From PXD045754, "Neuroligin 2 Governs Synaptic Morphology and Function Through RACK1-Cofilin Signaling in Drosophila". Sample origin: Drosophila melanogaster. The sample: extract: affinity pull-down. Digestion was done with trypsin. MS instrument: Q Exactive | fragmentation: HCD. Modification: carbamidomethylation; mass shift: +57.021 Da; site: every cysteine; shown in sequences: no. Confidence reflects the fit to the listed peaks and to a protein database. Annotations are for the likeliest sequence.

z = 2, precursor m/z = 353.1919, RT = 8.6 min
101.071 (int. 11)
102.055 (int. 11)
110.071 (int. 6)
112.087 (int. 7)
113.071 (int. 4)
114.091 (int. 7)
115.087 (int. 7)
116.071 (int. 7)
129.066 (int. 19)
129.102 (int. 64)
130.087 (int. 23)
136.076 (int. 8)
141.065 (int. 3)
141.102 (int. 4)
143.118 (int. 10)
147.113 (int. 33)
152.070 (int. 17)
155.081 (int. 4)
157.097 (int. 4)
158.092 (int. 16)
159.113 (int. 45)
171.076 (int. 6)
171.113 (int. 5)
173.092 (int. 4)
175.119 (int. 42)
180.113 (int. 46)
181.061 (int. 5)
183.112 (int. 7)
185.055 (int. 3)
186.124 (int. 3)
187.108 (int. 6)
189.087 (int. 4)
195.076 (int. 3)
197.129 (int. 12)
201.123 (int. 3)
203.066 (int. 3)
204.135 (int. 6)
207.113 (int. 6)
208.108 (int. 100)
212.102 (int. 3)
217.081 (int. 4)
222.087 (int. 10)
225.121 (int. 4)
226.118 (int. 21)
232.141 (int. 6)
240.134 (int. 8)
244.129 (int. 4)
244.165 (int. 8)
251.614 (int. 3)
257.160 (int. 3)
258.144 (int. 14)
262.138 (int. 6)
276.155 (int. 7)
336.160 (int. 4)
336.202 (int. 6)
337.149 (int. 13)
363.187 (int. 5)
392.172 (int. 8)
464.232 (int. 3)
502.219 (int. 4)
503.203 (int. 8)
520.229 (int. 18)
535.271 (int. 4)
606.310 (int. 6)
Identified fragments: y1-H2O = 129.102, y1 = 147.113, y1-NH3 = 130.087, y2-H2O = 258.144, imm(E) = 102.055, a2 = 143.118, y2 = 276.155, y6 = 606.310, b2 = 171.113, y3 = 363.187, y5 = 535.271, y4 = 464.232
Peptide: VAATSEK - 90%
Monoisotopic mass: 704.3705 Da
Explained intensity: 24%
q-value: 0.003
From protein: Uncharacterized protein, isoform F (CG12634, M9NF03)
Protein positions: 325-331
Protein's organism: Drosophila melanogaster
Neutral mass: 704.369 Da
Stretches of unproven order: none